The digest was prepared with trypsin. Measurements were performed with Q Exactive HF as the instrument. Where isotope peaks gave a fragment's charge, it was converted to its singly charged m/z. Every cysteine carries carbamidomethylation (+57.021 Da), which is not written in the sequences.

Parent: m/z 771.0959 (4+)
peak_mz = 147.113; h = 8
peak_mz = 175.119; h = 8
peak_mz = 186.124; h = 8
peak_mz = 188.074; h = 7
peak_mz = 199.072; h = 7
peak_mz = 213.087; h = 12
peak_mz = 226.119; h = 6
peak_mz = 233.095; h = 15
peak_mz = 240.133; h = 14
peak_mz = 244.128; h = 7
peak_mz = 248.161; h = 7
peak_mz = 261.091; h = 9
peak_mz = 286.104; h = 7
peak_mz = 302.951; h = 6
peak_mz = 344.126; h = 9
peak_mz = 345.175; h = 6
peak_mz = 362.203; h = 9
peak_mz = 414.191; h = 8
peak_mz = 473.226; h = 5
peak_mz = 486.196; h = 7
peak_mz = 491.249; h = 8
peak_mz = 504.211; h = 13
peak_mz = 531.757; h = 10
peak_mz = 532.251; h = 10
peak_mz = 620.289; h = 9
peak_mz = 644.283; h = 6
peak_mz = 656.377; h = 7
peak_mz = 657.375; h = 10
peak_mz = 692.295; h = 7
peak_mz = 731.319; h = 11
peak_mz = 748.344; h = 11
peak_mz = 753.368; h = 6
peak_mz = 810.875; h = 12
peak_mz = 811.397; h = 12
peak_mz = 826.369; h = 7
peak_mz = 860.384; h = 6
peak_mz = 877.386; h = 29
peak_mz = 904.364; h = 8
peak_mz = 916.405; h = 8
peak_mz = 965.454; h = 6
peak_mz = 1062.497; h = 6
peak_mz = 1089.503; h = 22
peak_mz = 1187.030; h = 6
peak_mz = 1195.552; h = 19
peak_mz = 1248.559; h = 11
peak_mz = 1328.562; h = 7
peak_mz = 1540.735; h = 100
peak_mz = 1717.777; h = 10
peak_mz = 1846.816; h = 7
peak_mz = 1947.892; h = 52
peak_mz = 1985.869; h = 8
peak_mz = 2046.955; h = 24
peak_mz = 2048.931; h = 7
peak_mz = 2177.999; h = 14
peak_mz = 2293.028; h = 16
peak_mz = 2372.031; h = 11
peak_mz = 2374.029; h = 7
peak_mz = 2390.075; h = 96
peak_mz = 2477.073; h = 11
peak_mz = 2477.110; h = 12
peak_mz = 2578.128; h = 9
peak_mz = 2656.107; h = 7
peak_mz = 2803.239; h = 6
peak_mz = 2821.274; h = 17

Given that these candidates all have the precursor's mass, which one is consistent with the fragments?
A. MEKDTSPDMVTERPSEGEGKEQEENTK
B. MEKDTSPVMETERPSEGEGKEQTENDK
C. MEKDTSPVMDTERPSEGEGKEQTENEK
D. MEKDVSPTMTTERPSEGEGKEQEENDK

A; MEKDTSPDMVTERPSEGEGKEQEENTK.

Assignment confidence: firm, 99%
Explained peaks:
y1 +K: 147.113
y2 +T: 248.161
y3 +N: 362.203
y4 +E: 491.249
y5 +E: 620.289
y6 +Q: 748.344
y7 +E: 877.386
y9 +GK: 1062.497
y9²⁺: 531.757
y11 +GE: 1248.559
y15: 1717.777
y16 +E: 1846.816
y17 +T: 1947.892
y18 +V: 2046.955
y19 +M: 2177.999
y19²⁺: 1089.503
y20 +D: 2293.028
y21 +P: 2390.075
y21²⁺: 1195.552
y22 +S: 2477.110
y22³⁺: 826.369
y23 +T: 2578.128
y25 +KD: 2821.274
b2 +ME: 261.091
b4 +KD: 504.211
b6 +TS: 692.295
b8 +PD: 904.364
y3-NH3: 345.175
y6-NH3: 731.319
y17-H2O²⁺: 965.454
y21-H2O: 2372.031
y21-NH3²⁺: 1187.030
y25-H2O: 2803.239
b4-H2O: 486.196
a2: 233.095
internal-GK: 186.124
internal-PD: 213.087
internal-KD: 244.128
internal-PDM: 344.126